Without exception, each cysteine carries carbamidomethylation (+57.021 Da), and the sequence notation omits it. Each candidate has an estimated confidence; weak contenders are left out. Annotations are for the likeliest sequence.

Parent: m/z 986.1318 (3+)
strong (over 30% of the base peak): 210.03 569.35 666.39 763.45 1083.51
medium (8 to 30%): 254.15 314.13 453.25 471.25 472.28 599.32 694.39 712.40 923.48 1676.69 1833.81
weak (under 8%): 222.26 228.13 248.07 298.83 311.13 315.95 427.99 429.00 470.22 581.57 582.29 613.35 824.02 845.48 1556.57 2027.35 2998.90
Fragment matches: 228.13 = y4-NH3²⁺; 248.07 = internal SC; 254.15 = b3-H2O; 314.13 = internal PTD; 453.25 = b5-H2O; 470.22 = internal PTDVG; 471.25 = b5; 472.28 = y4; 569.35 = y5; 582.29 = b6-NH3; 599.32 = b6; 666.39 = y6; 694.39 = b7-H2O; 712.40 = b7; 763.45 = y7; 923.48 = y8; 1083.51 = y9; 1676.69 = y14
Leading candidate: ATVQAQLPTDVGVSCSCVCCPPPPLSR
P(correct): 90%
Close rivals: none close
Formula: C122H202N36O41S4
Monoisotopic mass: 2955.3711 Da
Mass error: +0.8 ppm
Intensity explained: 69%
Protein match: Uncharacterized protein (LtaPh_3652000, A0A640L1E4)

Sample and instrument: The study covers Leishmania tarentolae and Trypanosoma cruzi cruzi. Protein cleavage by trypsin. Precursors were fragmented using HCD; instrument: Q Exactive.